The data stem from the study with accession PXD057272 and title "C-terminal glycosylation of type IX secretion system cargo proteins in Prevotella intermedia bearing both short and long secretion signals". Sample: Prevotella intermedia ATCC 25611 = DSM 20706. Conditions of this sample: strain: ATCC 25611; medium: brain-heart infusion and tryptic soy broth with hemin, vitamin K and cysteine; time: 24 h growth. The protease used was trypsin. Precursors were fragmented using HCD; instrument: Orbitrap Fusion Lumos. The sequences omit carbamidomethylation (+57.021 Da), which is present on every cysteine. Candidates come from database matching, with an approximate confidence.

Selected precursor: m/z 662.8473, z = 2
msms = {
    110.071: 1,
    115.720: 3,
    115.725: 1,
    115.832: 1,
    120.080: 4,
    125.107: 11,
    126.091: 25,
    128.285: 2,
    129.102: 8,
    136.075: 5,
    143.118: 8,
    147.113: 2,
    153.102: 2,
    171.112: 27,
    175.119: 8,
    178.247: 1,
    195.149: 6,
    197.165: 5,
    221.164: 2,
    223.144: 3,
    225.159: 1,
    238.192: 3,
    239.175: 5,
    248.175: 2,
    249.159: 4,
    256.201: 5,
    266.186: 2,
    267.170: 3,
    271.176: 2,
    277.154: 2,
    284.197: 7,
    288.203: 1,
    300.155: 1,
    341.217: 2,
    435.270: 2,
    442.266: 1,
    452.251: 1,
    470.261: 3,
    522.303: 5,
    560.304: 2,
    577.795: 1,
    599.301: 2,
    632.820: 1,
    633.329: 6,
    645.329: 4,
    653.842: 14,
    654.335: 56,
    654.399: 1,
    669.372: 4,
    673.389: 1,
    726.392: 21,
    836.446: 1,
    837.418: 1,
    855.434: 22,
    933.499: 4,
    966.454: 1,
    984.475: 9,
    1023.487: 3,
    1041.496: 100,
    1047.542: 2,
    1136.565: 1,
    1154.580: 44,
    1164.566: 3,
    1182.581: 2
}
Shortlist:
- (+42.01)-KLGEEGFSFLR (confidence 90%)
Elemental formula: C61H93N15O18 | Calculated mass: 1323.6823 Da | Mass error: -1.7 ppm
Fragment ions:
120.080,imm(F)
143.118,a1
171.112,b1
175.119,y1
256.201,a2
266.186,b2-H2O
267.170,b2-NH3
271.176,y2-NH3
284.197,b2
288.203,y2
300.155,b5^2
341.217,b3
435.270,y3
442.266,a4
452.251,b4-H2O
470.261,b4
522.303,y4
577.795,y10^2
599.301,b5
653.842,p-H2O^2
654.335,p-NH3^2
669.372,y5
726.392,y6
837.418,y7-H2O
855.434,y7
984.475,y8
1023.487,y9-H2O
1041.496,y9
1136.565,y10-H2O
1154.580,y10